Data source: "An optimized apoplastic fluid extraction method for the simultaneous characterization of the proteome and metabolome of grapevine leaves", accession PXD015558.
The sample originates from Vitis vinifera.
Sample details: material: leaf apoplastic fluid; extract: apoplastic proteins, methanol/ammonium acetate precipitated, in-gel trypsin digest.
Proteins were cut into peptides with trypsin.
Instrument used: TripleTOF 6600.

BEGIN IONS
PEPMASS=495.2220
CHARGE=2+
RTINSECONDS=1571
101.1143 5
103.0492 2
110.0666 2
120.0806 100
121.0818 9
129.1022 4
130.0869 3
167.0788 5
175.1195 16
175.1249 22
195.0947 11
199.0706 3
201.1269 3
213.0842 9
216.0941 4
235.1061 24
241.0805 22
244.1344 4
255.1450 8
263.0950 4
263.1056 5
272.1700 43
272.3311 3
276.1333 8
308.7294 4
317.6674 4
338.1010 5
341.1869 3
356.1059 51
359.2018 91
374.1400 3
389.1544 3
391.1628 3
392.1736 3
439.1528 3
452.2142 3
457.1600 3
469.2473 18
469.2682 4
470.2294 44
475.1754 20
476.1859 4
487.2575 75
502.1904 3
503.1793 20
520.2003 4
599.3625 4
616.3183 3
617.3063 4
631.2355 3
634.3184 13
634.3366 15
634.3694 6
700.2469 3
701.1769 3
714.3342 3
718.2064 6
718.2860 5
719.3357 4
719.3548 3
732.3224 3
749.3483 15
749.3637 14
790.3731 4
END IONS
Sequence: (pyro)-QEDFQSPR - 99%
Modifications: cyclisation to pyroglutamate on the N-terminus
Error: +4.5 ppm
Precursor neutral mass: 988.429 Da
Order not shown by the fragments: Q1-E2
Fragment assignments:
immonium F: 120.0806
immonium F 13C: 121.0818
y(1)+: 175.1195
a(2)+: 213.0842
QS internal: 216.0941
DF-CO internal: 235.1061
b(2)+: 241.0805
y(4)++: 244.1344
y(2)-NH3+: 255.1450
DF internal: 263.1056
y(2)+: 272.1700
FQ internal: 276.1333
y(5)++: 317.6674
b(3)-H2O+: 338.1010
y(3)-H2O+: 341.1869
b(3)+: 356.1059
y(3)+: 359.2018
DFQ internal: 391.1628
y(4)-H2O+: 469.2473
y(4)-NH3+: 470.2294
a(4)+: 475.1754
a(4)+ 13C: 476.1859
y(4)+: 487.2575
b(4)+: 503.1793
EDFQ internal: 520.2003
y(5)-H2O+: 616.3183
y(5)-NH3+: 617.3063
b(5)+: 631.2355
y(5)+: 634.3366
b(6)-H2O+: 700.2469
b(6)+: 718.2860
y(6)-NH3+: 732.3224
y(6)+: 749.3637